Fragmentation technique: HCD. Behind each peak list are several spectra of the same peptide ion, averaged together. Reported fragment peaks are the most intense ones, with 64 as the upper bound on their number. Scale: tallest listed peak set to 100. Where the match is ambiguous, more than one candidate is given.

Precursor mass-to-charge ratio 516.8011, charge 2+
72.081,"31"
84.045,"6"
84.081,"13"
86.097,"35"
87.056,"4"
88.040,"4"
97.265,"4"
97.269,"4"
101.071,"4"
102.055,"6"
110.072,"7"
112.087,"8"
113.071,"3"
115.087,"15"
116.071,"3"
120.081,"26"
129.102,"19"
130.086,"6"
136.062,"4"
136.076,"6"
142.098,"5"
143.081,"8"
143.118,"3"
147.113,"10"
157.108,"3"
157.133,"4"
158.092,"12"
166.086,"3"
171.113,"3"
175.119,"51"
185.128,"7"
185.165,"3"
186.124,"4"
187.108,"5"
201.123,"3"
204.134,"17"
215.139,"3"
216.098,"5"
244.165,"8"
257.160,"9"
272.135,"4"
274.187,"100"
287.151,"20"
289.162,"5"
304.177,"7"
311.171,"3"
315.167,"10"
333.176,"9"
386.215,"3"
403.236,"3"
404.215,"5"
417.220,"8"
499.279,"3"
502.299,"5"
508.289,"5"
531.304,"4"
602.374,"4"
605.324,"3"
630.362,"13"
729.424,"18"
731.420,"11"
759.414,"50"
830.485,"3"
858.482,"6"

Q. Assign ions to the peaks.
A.
| m/z | ion |
|---|---|
| 175.119 | y1 +R |
| 274.187 | y2 +V |
| 502.299 | y4 +VE |
| 729.424 | y6 +VQ |
| 304.177 | b2 +FR |
| 531.304 | b4 +VQ |
| 759.414 | b6 +VE |
| 858.482 | b7 +V |
| 157.108 | y1-H2O |
| 158.092 | y1-NH3 |
| 257.160 | y2-NH3 |
| 287.151 | b2-NH3 |
| 386.215 | b3-NH3 |
| 731.420 | a6 |
| 830.485 | a7 |
| 508.289 | prec-NH3^2 |
| 72.081 | imm. V |
| 84.045 | imm. E-H2O |
| 101.071 | imm. Q |
| 102.055 | imm. E |
| 112.087 | imm. R-NH3 |
| 120.081 | imm. F |

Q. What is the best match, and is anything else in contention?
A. FRVQVEVR
Confidence: very strong
Could also be: nothing close

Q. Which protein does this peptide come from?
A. Adenylosuccinate lyase (purB, P0AB89), residues 35 to 42.

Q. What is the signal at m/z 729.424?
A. The peak at m/z 729.424 belongs to y6, i.e. the last 6 residues (VQVEVR), charge 1+.

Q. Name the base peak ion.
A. Ion: y2. m/z: 274.187. Corresponds to the last 2 residues (VR), charge 1+.